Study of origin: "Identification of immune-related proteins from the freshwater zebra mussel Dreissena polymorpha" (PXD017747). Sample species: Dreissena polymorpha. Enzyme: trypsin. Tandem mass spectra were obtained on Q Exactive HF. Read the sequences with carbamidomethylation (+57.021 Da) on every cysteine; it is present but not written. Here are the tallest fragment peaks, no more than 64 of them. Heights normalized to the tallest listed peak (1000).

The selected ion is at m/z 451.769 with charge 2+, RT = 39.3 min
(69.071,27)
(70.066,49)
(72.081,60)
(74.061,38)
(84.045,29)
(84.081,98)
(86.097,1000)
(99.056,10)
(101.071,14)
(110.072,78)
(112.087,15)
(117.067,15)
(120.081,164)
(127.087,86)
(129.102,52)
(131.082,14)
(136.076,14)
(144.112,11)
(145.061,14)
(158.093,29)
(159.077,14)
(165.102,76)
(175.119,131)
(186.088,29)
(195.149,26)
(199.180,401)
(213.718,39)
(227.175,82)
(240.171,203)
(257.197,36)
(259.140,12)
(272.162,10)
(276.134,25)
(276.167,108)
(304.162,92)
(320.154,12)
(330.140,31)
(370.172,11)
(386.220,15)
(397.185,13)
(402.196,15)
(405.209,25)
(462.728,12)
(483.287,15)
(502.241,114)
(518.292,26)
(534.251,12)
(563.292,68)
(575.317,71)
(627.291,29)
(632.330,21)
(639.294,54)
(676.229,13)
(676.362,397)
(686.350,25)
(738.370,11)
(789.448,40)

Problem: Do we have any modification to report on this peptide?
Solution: No, none to report.

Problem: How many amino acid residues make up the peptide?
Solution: Peptide length = 8 residues.

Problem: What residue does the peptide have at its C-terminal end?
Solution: It is arginine (R).

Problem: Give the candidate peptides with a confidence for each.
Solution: IITGIETR
Match confidence: 0.99
Alternative assignments: none found

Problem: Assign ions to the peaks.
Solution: 86.10 = immonium L/I | 199.18 = a2+ | 676.36 = y6+ | 175.12 = y1+ | 276.17 = y2+ | 227.18 = b2+ | 575.32 = y5+ | 789.45 = y7+ | 74.06 = immonium T | 158.09 = y1-NH3+ | 84.05 = immonium E-H2O | 518.29 = y4+ | 405.21 = y3+ | 386.22 = y7-H2O++ | 112.09 = immonium R-NH3 | 131.08 = internal-TG-CO | 159.08 = internal-TG | 259.14 = y2-NH3+ | 272.16 = internal-ITG

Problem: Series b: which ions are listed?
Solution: b2.

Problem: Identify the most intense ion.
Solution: The peak at m/z 86.097 is assigned to immonium L/I, which represents the immonium ion of leucine or isoleucine.

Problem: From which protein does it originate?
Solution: Uncharacterized protein (DPMN_184433, A0A9D4I7D7), residues 710 to 717 (not unique: other genes encoding it, 1).

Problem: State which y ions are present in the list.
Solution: y1, y2, y3, y4, y5, y6 and y7.